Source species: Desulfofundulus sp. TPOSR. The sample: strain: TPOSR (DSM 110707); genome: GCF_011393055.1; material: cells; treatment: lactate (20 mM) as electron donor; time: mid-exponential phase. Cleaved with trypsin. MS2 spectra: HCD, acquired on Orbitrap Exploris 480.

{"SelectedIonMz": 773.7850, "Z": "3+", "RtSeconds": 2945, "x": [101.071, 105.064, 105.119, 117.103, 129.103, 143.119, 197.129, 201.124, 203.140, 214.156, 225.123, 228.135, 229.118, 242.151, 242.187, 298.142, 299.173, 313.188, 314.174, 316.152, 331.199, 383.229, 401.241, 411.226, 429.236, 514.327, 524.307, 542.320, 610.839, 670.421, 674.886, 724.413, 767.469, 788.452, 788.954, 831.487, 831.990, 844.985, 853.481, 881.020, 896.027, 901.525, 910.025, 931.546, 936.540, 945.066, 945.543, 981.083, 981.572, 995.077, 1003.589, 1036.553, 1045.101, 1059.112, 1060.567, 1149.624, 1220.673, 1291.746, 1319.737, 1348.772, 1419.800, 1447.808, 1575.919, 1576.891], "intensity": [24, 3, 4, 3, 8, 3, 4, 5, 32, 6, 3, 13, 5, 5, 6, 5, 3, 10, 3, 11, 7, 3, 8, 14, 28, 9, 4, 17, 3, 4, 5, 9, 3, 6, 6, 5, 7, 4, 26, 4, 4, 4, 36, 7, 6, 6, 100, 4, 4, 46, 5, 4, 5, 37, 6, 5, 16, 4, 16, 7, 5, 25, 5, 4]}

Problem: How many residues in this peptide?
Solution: Peptide length = 22 residues.

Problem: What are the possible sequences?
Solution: LDSLIKPPGSLGRLEELAVQLA
Confidence in the match: 99%

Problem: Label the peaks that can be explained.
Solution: 101.071 Imm-Q | 201.124 a2 | 203.140 y2 | 214.156 internal QL-28 | 228.135 internal VQ | 229.118 b2 | 242.151 internal QL | 242.187 internal IK | 298.142 b3-18 | 299.173 internal AVQ | 313.188 y3-18 | 314.174 y3-17 | 316.152 b3 | 331.199 y3 | 401.241 a4 | 411.226 b4-18 | 429.236 b4 | 514.327 a5 | 524.307 b5-18 | 542.320 b5 | 670.421 b6 | 767.469 b7 | 788.954 b15(2+) | 853.481 b16(2+) | 910.025 b17(2+) | 936.540 b18-18(2+) | 945.543 b18(2+) | 995.077 b19(2+) | 1059.112 b20(2+)

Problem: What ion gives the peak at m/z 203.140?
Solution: Assignment for m/z 203.140: y2, i.e. the last 2 residues (LA), charge 1+.